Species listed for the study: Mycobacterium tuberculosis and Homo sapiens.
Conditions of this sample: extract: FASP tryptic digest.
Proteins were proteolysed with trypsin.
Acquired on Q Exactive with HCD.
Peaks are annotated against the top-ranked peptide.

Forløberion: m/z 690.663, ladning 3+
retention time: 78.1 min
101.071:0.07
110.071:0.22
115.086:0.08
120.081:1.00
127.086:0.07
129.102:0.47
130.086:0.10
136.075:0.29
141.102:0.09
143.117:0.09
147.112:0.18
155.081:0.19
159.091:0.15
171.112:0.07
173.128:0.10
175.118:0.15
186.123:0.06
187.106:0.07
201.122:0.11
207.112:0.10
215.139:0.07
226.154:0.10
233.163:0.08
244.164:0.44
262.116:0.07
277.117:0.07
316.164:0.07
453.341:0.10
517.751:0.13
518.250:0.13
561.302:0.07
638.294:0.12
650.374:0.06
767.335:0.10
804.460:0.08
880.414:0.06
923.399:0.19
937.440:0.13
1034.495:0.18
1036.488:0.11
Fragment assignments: 110.071 -> immonium H; 129.102 -> y1-18; 130.086 -> y1-17; 136.075 -> immonium Y; 147.112 -> y1; 226.154 -> y2-18; 244.164 -> y2; 517.751 -> y9^2; 518.250 -> y9^2+i; 638.294 -> y5; 767.335 -> y6; 880.414 -> y7; 923.399 -> b9; 937.440 -> y8; 1034.495 -> y9; 1036.488 -> b10
Peptide: NPSGHCLVDLPGLEGC[Propionamide]YPK
Est. probability: 40%
Next best: none